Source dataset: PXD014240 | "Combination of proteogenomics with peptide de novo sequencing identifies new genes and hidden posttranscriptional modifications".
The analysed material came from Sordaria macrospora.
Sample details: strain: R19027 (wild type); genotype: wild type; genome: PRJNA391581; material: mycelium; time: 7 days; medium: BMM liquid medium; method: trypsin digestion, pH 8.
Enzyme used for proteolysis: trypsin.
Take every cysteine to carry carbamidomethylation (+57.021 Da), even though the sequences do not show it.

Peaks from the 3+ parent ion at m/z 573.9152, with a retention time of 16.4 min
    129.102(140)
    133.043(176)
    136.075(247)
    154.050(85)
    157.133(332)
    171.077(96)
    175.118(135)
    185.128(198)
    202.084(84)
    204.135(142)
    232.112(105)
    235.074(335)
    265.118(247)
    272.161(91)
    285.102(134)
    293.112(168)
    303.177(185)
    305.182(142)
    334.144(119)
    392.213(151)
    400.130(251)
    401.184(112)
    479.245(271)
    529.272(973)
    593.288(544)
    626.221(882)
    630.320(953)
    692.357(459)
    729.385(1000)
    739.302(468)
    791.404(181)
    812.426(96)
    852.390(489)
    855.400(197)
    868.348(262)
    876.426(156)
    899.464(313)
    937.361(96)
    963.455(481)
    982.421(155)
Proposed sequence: HM[+15.9949]DPELECVNSSTGK (99%)
Molecular formula: C68H110N20O28S2 | Monoisotopic mass: 1718.7240 Da | Precursor error: -0.1 ppm | Intensity explained: 39% | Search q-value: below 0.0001 | Species: Sordaria macrospora | Measured neutral mass: 1718.724 Da | Residues the ladder does not order: H1-M2, P4-E5, G14-K15
Assigned peaks:
b5: 626.221
y6: 593.288
y8: 852.390
b6: 739.302
y7: 692.357
y5: 479.245
b7: 868.348
b3: 400.130
C(cam) immonium: 133.043
y4: 392.213
y2: 204.135
y3: 305.182
y1-H2O: 129.102
b2: 285.102
Probable second peptide in the scan: ALSM[+15.9949]VTPEQR, charge 2, m/z 574.29; its peaks: y1 175.118, b2 185.128, b3 272.161, y2 303.177, y4 529.272, y5 630.320, y6 729.385, y7 876.426, y8 963.455